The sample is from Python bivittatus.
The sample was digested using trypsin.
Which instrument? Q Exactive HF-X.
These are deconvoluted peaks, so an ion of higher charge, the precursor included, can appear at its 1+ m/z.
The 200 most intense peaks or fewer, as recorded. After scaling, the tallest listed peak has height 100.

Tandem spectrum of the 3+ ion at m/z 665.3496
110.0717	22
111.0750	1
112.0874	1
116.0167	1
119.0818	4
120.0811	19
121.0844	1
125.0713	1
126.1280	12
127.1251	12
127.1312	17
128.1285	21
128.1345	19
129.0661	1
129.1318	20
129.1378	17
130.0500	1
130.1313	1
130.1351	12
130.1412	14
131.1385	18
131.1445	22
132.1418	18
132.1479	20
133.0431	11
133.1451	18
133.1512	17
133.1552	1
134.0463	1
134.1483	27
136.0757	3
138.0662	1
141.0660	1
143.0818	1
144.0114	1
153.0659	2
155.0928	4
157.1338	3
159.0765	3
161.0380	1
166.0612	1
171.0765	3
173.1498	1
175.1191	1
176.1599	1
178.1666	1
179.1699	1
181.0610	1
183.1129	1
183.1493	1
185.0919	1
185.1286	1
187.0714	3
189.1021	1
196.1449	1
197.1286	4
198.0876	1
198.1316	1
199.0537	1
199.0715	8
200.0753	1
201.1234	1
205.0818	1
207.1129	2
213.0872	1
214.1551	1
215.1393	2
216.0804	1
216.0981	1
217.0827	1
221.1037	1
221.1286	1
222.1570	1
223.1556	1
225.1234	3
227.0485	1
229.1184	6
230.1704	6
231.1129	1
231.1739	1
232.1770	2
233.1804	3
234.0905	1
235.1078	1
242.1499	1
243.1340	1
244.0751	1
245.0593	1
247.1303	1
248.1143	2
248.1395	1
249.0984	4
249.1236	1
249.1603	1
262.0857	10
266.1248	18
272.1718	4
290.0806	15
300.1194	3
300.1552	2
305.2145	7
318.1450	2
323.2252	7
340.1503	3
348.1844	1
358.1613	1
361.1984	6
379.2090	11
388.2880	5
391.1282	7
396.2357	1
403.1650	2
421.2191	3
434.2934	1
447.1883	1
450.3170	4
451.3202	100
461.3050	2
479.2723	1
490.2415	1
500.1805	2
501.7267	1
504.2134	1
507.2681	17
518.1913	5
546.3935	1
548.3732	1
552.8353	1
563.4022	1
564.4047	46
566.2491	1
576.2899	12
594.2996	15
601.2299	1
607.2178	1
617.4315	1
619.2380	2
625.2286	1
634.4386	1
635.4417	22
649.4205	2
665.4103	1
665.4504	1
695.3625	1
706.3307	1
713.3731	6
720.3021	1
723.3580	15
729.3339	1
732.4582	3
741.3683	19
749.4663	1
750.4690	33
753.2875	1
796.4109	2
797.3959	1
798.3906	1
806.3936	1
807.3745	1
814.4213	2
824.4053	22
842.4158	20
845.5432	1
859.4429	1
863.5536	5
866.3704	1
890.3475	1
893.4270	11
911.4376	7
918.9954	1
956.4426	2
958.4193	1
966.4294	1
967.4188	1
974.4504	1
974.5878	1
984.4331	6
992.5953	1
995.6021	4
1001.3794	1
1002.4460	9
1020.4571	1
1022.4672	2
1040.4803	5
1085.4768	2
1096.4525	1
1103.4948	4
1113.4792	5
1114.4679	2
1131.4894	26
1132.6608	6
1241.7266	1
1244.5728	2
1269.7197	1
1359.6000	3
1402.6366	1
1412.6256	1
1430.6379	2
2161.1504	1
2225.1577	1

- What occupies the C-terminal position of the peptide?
  It is lysine (K).

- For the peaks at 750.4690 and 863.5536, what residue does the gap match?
  Subtraction gives 113.0846, which matches the residue mass of leucine or isoleucine (L/I) (113.0841).

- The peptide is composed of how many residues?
  Residues: 14.

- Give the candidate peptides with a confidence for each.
  HQIQSFTC(cam)EIDALK(tmtpro)
Certainty: almost certain

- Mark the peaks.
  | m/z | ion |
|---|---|
| 451.32 | y1 |
| 564.40 | y2 |
| 635.44 | y3 |
| 750.47 | y4 |
| 863.55 | y5 |
| 992.60 | y6 |
| 266.12 | b2 |
| 379.21 | b3 |
| 507.27 | b4 |
| 594.30 | b5 |
| 741.37 | b6 |
| 842.42 | b7 |
| 1002.45 | b8 |
| 501.73 | b8²⁺ |
| 1131.49 | b9 |
| 566.25 | b9²⁺ |
| 1244.57 | b10 |
| 1359.60 | b11 |
| 1430.64 | b12 |
| 434.29 | y1-NH3 |
| 546.39 | y2-H2O |
| 617.43 | y3-H2O |
| 732.46 | y4-H2O |
| 845.54 | y5-H2O |
| 974.59 | y6-H2O |
| 248.11 | b2-H2O |
| 249.10 | b2-NH3 |
| 361.20 | b3-H2O |
| 490.24 | b4-NH3 |
| 576.29 | b5-H2O |
| 723.36 | b6-H2O |
| 824.41 | b7-H2O |
| 984.43 | b8-H2O |
| 1113.48 | b9-H2O |
| 1114.47 | b9-NH3 |
| 1412.63 | b12-H2O |
| 479.27 | a4 |
| 713.37 | a6 |
| 814.42 | a7 |
| 974.45 | a8 |
| 1103.49 | a9 |
| 1402.64 | a12 |
| 157.13 | AL-CO internal |
| 159.08 | DA-CO internal |
| 185.13 | AL internal |
| 187.07 | DA internal |
| 198.09 | QS-H2O internal |
| 201.12 | ID-CO internal |
| 207.11 | SF-CO internal |
| 214.16 | QI-CO internal |
| 215.14 | EI-CO internal |
| 216.10 | QS internal |
| 221.13 | FT-CO internal |
| 225.12 | EI-H2O internal |
| 229.12 | ID internal |
| 231.11 | FT-H2O internal |
| 234.09 | TC(cam)-CO internal |
| 235.11 | SF internal |
| 242.15 | QI internal |
| 243.13 | EI internal |
| 244.08 | TC(cam)-H2O internal |
| 249.12 | FT internal |
| 262.09 | TC(cam) internal |
| 290.08 | C(cam)E internal |
| 300.16 | IDA internal |
| 340.15 | EID-H2O internal |
| 358.16 | EID internal |
| 391.13 | TC(cam)E internal |
| 403.17 | C(cam)EI internal |
| 504.21 | TC(cam)EI internal |
| 518.19 | C(cam)EID internal |
| 110.07 | imm H |
| 120.08 | imm F |
| 133.04 | imm C(cam) |
| 305.21 | whole tag |
| 126.13 | tag reporter |
| 127.13 | tag reporter |
| 127.13 | tag reporter |
| 128.13 | tag reporter |
| 128.13 | tag reporter |
| 129.13 | tag reporter |
| 129.14 | tag reporter |
| 130.13 | tag reporter |
| 130.14 | tag reporter |
| 130.14 | tag reporter |
| 131.14 | tag reporter |
| 131.14 | tag reporter |
| 132.14 | tag reporter |
| 132.15 | tag reporter |
| 133.15 | tag reporter |
| 133.15 | tag reporter |
| 133.16 | tag reporter |
| 134.15 | tag reporter |
| 111.08 | imm H iso1 |
| 121.08 | imm F iso1 |